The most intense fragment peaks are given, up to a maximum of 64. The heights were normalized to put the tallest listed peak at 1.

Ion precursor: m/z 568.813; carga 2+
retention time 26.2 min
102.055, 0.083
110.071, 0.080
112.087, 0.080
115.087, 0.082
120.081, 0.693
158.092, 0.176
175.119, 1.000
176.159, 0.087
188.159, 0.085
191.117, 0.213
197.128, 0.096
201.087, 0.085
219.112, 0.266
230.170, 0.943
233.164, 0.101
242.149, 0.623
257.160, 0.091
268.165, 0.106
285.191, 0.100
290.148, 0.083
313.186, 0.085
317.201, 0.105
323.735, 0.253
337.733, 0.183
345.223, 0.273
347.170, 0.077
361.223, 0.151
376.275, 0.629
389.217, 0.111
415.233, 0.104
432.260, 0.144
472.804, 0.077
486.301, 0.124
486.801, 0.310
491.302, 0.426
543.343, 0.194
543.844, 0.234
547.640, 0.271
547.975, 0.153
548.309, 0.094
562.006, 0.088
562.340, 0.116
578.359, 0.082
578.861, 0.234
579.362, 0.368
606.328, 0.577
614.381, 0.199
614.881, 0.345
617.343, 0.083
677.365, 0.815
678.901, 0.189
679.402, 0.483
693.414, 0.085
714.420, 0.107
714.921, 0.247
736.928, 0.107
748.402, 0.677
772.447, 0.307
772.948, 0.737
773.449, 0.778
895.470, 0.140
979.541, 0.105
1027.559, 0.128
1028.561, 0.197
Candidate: AGLFAADDK[+229.1629] [near certain, 99%]
Calculated monoisotopic mass: 1135.6076 Da; Bond coverage: 6 of 8; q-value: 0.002
Fragment assignments: immonium F (120.08) | cleaved tag (230.17) | b3 (242.15) | int FAA (290.15) | a4 (361.22) | y1 (376.28) | b4 (389.22) | y2 (491.30) | y3 (606.33) | y4 (677.37) | y5 (748.40) | y6 (895.47)

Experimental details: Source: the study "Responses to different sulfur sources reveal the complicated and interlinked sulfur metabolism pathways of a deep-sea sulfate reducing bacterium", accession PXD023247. The sample was obtained from Oceanidesulfovibrio marinus. Experimental condition: run type: fraction series; strain: CS1; material: cells. Proteins were digested with trypsin. The instrument in this experiment was Q Exactive Plus; ions were fragmented by HCD.